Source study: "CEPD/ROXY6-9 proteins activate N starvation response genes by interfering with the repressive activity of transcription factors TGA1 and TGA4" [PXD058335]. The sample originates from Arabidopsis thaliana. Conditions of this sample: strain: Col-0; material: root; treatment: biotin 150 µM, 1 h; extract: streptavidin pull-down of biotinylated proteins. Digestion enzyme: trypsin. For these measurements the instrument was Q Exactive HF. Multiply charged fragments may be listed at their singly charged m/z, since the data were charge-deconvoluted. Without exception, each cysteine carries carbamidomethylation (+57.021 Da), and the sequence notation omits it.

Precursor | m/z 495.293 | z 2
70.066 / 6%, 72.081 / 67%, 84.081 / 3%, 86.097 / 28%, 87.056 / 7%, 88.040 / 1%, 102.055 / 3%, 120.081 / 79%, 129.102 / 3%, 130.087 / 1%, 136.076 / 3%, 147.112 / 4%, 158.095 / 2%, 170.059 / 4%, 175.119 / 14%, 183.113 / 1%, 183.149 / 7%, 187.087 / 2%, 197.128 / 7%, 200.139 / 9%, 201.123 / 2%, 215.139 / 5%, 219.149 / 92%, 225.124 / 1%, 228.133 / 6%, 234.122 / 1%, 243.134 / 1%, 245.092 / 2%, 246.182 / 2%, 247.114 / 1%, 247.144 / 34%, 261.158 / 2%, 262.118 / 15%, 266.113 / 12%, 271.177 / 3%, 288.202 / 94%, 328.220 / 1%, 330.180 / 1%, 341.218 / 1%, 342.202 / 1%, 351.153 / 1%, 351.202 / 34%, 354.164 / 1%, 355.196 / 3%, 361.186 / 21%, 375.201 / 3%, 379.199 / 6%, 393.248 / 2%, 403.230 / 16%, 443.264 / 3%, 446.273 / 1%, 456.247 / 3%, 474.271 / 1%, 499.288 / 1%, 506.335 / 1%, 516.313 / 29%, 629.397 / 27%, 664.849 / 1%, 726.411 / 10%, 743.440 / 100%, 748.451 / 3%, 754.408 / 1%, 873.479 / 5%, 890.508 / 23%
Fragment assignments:
- 72.081: imm V
- 86.097: imm L/I
- 87.056: imm N
- 88.040: imm D
- 120.081: imm F
- 175.119: y1
- 200.139: int. NL-CO
- 219.149: a2
- 228.133: int. NL
- 234.122: int. FN-CO
- 247.144: b2
- 262.118: int. FN
- 271.177: y2-NH3
- 288.202: y2
- 341.218: int. NLL
- 342.202: int. LLD
- 361.186: b3
- 375.201: int. FNL
- 403.230: y3
- 446.273: a4
- 456.247: int. NLLD
- 474.271: b4
- 499.288: y4-NH3
- 516.313: y4
- 629.397: y5
- 726.411: y6-NH3
- 743.440: y6
- 873.479: y7-NH3
- 890.508: y7
Plausible peptides:
* VFNLLDIR: 99%
Mods: none; Chemical formula: C46H76N12O12; Monoisotopic mass: 988.5706 Da; Matched intensity: 84%; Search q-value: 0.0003; Observed mass: 988.571 Da; Residues whose order the peaks leave open: none